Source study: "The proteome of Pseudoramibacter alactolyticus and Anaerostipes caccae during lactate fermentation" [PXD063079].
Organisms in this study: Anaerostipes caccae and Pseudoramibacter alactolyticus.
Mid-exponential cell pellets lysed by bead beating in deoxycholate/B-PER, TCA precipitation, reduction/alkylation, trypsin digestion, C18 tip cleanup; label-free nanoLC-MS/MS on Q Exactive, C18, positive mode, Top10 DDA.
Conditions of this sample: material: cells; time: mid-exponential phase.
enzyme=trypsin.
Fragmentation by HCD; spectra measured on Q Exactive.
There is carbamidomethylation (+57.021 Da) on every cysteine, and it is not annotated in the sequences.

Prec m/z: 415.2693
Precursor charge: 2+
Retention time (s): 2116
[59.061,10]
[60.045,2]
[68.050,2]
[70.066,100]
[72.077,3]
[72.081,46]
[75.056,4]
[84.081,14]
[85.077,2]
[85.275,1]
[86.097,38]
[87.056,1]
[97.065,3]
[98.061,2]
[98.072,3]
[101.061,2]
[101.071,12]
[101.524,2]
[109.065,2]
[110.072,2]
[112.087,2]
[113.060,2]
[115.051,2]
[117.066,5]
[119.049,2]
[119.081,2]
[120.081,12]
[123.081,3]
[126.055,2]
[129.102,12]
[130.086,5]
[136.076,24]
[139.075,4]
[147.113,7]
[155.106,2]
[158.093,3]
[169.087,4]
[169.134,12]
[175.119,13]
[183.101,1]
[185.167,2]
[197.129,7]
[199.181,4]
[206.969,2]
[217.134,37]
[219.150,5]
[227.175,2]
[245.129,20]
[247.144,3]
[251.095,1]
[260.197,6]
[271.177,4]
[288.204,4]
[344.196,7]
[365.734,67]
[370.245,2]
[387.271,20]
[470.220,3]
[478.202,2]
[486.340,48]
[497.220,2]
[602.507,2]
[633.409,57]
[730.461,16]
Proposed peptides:
* VPFVVLR	99%
Formula: C41H68N10O8
Theoretical neutral mass: 828.5222 Da
Error: +2.3 ppm
Share of listed intensity explained: 76%
Cleavages seen: 6 of 6
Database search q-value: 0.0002
Protein match: adenosylhomocysteine nucleosidase (mtnN, B0MH82)
Protein positions: 189-195
Organism: Anaerostipes caccae
Observed mass: 828.524 Da
Peak annotations:
175.119  y1
288.204  y2
387.271  y3
486.340  y4
633.409  y5
730.461  y6
365.734  y6(2+)
197.129  b2
344.196  b3
158.093  y1-NH3
271.177  y2-NH3
370.245  y3-NH3
169.134  a2
217.134  PF-CO internal
219.150  FV-CO internal
245.129  PF internal
247.144  FV internal
70.066  immonium P
72.081  immonium V
86.097  immonium L/I
112.087  immonium R-NH3
120.081  immonium F